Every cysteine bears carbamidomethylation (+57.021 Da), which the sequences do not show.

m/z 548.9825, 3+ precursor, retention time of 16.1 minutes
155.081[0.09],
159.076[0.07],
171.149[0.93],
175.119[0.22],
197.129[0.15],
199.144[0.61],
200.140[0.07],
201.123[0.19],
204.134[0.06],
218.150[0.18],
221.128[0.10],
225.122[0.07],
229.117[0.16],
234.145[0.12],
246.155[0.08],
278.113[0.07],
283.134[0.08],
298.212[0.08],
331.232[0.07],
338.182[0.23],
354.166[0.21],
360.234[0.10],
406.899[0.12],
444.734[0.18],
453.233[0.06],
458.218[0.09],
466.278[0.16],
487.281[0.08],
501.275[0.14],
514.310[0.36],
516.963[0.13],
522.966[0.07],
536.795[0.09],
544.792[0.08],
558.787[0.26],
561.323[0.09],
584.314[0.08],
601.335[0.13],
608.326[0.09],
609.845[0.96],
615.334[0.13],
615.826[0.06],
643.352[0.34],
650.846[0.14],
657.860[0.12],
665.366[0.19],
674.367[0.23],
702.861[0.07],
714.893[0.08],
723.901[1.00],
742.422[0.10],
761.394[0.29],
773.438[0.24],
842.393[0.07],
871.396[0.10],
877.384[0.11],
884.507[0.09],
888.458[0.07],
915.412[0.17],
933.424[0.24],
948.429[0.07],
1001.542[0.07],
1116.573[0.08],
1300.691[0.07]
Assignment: VVVEPHRHGGVFIAK
Est. probability: 99%
Modified residues: none; Monoisotopic mass: 1643.9260 Da; Bonds covered: 7 of 14; Measured neutral mass: 1643.926 Da; Residues whose order the peaks leave open: H6-F12, A14-K15
Peak assignments:
a2 171.149
b2 199.144
y2-H2O 200.140
y2-NH3 201.123
y2 218.150
internal VE 229.117
b3 298.212
y3 331.232
y10++ 561.323
y11-NH3++ 601.335
y11++ 609.845
b6-H2O 643.352
b12++ 657.860
y12-H2O++ 665.366
y12++ 674.367
y13-H2O++ 714.893
y13++ 723.901
y14++ 773.438

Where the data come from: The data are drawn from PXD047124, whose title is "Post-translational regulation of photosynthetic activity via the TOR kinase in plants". Source species: Nicotiana benthamiana. Protease for the digest: trypsin. For these measurements the instrument was Q Exactive and fragmentation was done by HCD.